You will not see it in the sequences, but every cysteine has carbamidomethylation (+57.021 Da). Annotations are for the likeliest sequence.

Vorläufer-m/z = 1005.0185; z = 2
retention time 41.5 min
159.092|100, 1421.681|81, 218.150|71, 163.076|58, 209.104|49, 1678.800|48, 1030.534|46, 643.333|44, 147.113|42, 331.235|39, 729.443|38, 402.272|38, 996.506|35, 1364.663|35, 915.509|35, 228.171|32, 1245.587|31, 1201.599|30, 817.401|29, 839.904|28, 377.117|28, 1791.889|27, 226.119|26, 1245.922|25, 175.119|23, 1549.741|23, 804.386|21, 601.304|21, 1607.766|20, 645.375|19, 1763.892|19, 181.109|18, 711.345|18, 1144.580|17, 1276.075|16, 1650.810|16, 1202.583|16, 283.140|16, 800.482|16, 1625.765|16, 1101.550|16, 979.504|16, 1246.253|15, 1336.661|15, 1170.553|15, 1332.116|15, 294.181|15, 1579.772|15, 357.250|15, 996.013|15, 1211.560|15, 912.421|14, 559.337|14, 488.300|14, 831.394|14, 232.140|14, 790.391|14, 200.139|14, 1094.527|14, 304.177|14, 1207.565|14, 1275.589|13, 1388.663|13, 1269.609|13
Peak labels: y1 +K 147.113, y2 +A 218.150, y3 +I 331.235, y4 +A 402.272, y6 +GW 645.375, y9 +NGY 979.504, y10 +D 1094.527, b4 488.300, b5 +A 559.337, b7 +GI 729.443, b8 +A 800.482, b9 +D 915.509, b10 +D 1030.534, b11 +N 1144.580, b12 +G 1201.599, b12²⁺ 601.304, b13 +Y 1364.663, b14 +G 1421.681, b14²⁺ 711.345, b15 +W 1607.766, b15²⁺ 804.386, b16 +A 1678.800, b16²⁺ 839.904, b17 +I 1791.889, y2-H2O 200.139, y17-H2O 1763.892, b16-NH3²⁺ 831.394, a13 1336.661, a15 1579.772, a16 1650.810, parent-H2O²⁺ 996.013, parent-NH3²⁺ 996.506, imm W 159.092
Hits:
1. RAFIAGIADDNGYGWAIAK	0.99
Formula: C92H137N25O26
Theoretical neutral mass: 2008.0167 Da
Intensity explained: 60%
Cleavages seen: 14 of 18
Precursor neutral mass: 2008.022 Da
Stretches of unproven order: R1-I4, G6-I7

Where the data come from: Source organism: Arabidopsis thaliana. Experimental condition: strain: Columbia-0; material: germinating seeds; genotype: wild type; extract: total protein, chloroform/methanol precipitation, tryptic digest. Digestion: trypsin. Fragmentation: HCD; instrument: Q Exactive HF.